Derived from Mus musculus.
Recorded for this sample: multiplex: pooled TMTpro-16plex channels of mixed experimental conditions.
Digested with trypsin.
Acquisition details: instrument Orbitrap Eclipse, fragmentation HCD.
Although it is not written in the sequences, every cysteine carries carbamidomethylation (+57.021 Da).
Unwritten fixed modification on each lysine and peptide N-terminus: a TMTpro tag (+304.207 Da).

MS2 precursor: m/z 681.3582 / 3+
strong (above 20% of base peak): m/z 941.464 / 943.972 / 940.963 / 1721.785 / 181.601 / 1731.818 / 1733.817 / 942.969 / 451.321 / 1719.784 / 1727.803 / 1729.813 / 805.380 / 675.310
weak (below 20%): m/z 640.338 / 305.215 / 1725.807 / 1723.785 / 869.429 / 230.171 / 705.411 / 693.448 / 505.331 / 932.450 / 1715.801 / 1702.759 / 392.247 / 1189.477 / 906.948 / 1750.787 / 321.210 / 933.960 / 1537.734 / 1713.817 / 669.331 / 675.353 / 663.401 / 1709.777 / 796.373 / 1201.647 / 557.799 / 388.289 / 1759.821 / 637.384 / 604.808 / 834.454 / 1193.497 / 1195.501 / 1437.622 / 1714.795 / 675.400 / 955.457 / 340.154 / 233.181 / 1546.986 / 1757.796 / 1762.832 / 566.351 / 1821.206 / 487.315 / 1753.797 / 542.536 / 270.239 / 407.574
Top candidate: SIAEEQYSDLEK + a sodium ion in place of a proton (+21.982 Da) (site open), 40%
Observed mass: 2041.053 Da
Fragment matches:
intact tag	305.215
b1+	392.247
y1+	451.321
b2+	505.331
y7++	604.808
y8++	669.331
prec-H2O+++	675.353
y3+	693.448
b4+	705.411
b5+	834.454
y10+	1537.734